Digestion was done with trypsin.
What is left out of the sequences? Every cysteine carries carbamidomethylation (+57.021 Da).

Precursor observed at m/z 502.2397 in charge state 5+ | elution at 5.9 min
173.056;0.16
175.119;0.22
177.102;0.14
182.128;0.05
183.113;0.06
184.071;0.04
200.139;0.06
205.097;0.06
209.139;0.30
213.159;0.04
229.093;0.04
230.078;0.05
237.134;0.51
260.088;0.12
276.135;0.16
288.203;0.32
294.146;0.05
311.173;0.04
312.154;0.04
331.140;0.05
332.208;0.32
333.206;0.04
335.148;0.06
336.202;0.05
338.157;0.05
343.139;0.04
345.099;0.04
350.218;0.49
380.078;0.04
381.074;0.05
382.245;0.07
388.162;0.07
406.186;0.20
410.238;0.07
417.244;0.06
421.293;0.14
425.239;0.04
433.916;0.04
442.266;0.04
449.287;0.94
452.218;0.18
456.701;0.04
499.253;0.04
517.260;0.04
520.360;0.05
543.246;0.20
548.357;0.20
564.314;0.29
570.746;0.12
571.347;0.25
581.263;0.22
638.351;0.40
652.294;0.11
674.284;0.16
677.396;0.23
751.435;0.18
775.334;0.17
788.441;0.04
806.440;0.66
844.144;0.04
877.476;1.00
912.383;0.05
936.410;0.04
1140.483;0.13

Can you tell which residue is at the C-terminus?
Arginine, R.

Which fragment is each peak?
175.119 -> y1, 335.148 -> y2, 406.186 -> y3, 543.246 -> y4, 674.284 -> y5, 775.334 -> y6, 912.383 -> y7, 456.701 -> y7(2+), 1140.483 -> y10, 570.746 -> y10(2+), 237.134 -> b2, 350.218 -> b3, 449.287 -> b4, 548.357 -> b5, 332.208 -> b3-H2O, 209.139 -> a2, 421.293 -> a4, 520.360 -> a5, 173.056 -> internal GD, 177.102 -> internal GF-CO, 205.097 -> internal GF, 213.159 -> internal VI, 229.093 -> internal GGN, 230.078 -> internal GDG, 260.088 -> internal SGD, 276.135 -> internal GFA

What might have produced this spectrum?
HVIVVSGDGDGFAIGGNHTMHACR
ID confidence: near certain

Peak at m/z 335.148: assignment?
The identity of the m/z 335.148 peak is y2: the last 2 residues (CR), charge 1+.

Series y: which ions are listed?
y1, y2, y3, y4, y5, y6, y7 and y10.

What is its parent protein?
OorB subunit of 2-oxoglutarate:acceptor oxidoreductase (oorB, O68229, Helicobacter pylori), residues 88 to 111 (not unique: other genes encoding it, 12).